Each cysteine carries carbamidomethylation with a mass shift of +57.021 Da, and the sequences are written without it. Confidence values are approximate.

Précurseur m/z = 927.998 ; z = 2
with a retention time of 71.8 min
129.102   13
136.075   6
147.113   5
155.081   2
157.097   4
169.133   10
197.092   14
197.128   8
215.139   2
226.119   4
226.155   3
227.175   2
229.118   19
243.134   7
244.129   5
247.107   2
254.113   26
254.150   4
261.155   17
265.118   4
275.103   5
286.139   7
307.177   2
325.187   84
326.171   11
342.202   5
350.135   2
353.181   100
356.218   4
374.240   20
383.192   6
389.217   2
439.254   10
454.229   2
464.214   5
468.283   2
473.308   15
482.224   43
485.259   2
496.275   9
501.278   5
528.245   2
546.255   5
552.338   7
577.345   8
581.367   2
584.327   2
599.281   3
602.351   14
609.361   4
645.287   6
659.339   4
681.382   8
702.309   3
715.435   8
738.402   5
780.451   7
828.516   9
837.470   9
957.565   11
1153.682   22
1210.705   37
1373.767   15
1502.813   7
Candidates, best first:
- VN[Ammonia-loss]GVEYGPVELIEVLNK (prob. 75%)
What each peak is: y1-H2O = 129.102; imm(Y) = 136.075; y1 = 147.113; internal-GP = 155.081; internal-GV = 157.097; internal-PV-CO = 169.133; b2 = 197.092; internal-PV = 197.128; internal-EL-CO = 215.139; a3 = 226.119; internal-LI = 227.175; internal-VE = 229.118; internal-EL = 243.134; y2-NH3 = 244.129; b3 = 254.113; internal-GPV = 254.150; y2 = 261.155; internal-GVE = 286.139; a4 = 325.187; internal-PVE = 326.171; internal-VEL = 342.202; internal-EYG = 350.135; b4 = 353.181; internal-ELI = 356.218; y3 = 374.240; internal-GPVE = 383.192; internal-PVEL = 439.254; a5 = 454.229; b5-H2O = 464.214; y4 = 473.308; b5 = 482.224; internal-ELIE = 485.259; internal-PVELI = 552.338; y10^2 = 577.345; y5 = 602.351; b6 = 645.287; internal-PVELIE = 681.382; b7 = 702.309; y6 = 715.435; y7 = 828.516; y8 = 957.565; y10 = 1153.682; y11 = 1210.705; y12 = 1373.767; y13 = 1502.813

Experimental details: The sample: organism: SEM1b microbial consortium (Ruminiclostridium thermocellum, Coprothermobacter proteolyticus, Methanothermobacter thermautotrophicus and others); material: cells from culture; medium: spruce cellulose medium; time: 13 h. Digestion: trypsin. Spectra were acquired by HCD fragmentation; the instrument was Q Exactive.